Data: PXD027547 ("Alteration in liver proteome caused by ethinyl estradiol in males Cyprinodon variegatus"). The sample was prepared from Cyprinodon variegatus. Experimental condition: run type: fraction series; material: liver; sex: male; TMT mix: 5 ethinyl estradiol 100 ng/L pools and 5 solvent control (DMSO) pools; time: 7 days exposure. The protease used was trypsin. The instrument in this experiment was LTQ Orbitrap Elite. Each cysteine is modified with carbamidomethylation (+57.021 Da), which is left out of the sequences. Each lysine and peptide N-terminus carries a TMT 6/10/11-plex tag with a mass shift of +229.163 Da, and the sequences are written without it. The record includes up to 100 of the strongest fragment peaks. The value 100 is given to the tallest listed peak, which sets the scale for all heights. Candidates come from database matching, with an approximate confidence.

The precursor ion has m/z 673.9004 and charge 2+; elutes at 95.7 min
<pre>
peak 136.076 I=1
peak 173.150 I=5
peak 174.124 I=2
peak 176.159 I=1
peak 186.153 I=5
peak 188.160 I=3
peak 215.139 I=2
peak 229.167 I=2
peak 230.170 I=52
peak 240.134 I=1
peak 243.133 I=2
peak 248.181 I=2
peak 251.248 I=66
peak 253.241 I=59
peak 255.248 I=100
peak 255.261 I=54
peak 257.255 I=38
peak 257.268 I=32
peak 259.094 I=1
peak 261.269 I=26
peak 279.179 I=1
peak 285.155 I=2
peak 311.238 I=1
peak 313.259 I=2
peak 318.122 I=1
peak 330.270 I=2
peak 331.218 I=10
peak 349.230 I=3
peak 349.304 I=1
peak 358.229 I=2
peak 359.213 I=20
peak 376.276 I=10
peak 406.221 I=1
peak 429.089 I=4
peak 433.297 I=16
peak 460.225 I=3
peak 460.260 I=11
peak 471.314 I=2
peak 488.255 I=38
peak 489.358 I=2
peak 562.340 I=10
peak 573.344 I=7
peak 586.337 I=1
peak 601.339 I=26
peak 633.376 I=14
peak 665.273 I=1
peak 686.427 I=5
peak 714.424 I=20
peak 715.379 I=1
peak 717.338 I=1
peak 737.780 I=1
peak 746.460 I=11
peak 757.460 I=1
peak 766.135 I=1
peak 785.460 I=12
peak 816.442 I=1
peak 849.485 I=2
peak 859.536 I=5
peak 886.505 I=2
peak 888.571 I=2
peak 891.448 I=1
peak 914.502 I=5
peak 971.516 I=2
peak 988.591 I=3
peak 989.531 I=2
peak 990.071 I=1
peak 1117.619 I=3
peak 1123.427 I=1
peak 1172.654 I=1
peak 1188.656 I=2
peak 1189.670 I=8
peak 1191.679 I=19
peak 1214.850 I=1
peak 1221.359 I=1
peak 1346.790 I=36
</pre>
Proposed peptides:
1) EELLAEGK: 99%
Modifications: only the fixed ones; Formula: C54[13C]8H105N11[15N]2O19; Theoretical neutral mass: 1345.7859 Da; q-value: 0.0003; From protein: ADP-sugar pyrophosphatase (A0A3Q2C9U0); Position in protein: 18-25; Organism: Cyprinodon variegatus; Residues whose order the peaks leave open: none
Assignments:
* 230.170 = tag ion
* 331.218 = a1
* 359.213 = b1
* 376.276 = y1
* 433.297 = y2
* 460.260 = a2
* 488.255 = b2
* 562.340 = y3
* 573.344 = a3
* 601.339 = b3
* 633.376 = y4
* 686.427 = a4
* 714.424 = b4
* 746.460 = y5
* 757.460 = a5
* 785.460 = b5
* 859.536 = y6
* 886.505 = a6
* 914.502 = b6
* 971.516 = b7
* 988.591 = y7
* 1346.790 = prec